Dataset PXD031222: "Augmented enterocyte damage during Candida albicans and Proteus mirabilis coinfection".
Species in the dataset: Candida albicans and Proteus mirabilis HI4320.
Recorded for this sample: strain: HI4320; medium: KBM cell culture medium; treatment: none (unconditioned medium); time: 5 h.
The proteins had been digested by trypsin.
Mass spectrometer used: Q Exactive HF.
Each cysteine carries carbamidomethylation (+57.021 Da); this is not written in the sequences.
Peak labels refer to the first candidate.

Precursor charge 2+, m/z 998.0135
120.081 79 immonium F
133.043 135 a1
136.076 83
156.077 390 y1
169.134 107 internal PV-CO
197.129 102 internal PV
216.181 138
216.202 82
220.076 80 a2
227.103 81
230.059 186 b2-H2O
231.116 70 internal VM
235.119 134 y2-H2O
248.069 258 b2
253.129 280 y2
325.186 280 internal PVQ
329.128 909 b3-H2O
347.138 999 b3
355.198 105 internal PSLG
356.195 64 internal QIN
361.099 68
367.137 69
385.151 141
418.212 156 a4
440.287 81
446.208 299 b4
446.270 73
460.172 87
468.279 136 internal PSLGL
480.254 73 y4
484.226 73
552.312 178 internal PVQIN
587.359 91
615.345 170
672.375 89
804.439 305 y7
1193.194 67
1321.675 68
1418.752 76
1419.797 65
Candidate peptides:
* CSVVMPSLGLFPVQINPH	0.90
Calculated mass: 1994.0118 Da
Explained intensity: 77%
Bond coverage: 7 of 17
From protein: Dipeptidase E (pepE, B4EWD8)
Residues: 141-158
Taxon: Proteus mirabilis